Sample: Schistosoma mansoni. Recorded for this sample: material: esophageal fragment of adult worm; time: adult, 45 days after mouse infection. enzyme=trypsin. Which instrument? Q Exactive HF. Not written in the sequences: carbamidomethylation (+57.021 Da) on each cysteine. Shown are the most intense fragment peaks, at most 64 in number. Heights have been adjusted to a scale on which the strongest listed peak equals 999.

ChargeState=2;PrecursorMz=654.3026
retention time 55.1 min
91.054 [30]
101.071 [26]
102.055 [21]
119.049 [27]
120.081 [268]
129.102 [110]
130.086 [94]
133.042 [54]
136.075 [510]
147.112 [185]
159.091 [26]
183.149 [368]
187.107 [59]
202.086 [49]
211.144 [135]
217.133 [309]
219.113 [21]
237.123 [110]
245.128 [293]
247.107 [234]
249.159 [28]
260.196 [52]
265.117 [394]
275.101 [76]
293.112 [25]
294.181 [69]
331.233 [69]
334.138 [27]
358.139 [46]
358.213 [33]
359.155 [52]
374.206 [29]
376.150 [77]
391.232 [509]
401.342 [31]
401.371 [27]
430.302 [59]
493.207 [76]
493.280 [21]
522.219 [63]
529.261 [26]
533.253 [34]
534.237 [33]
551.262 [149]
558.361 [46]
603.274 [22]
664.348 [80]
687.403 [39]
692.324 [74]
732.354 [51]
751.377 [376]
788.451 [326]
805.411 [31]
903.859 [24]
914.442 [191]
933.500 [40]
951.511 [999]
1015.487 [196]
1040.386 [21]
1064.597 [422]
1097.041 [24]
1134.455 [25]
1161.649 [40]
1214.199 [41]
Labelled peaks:
m/z 147.11: y1
m/z 294.18: y2
m/z 391.23: y3
m/z 551.26: y4
m/z 664.35: y5
m/z 751.38: y6
m/z 914.44: y7
m/z 1015.49: y8
m/z 293.11: b2
m/z 129.10: y1-H2O
m/z 130.09: y1-NH3
m/z 374.21: y3-NH3
m/z 533.25: y4-H2O
m/z 534.24: y4-NH3
m/z 275.10: b2-H2O
m/z 376.15: b3-H2O
m/z 102.06: a1
m/z 265.12: a2
m/z 120.08: imm. F
m/z 133.04: imm. C(cam)
m/z 136.08: imm. Y
Top candidate: EYTYSLCPFK (confident, 99%)
PTMs: only the fixed ones | Calculated mass: 1306.5904 Da | Mass error: +0.2 ppm | Intensity explained: 43% | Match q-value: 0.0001 | Protein: Glucosidase 2 subunit beta (A0A3Q0KLU8)
Apparently also in the isolation window: FPIYTEQVALK (2+, m/z 654.86): b2 245.13, y2 260.20, y3 331.23, b3 358.21, y4 430.30, y5 558.36, y6 687.40, y7 788.45, y8 951.51, y9 1064.60, y10 1161.65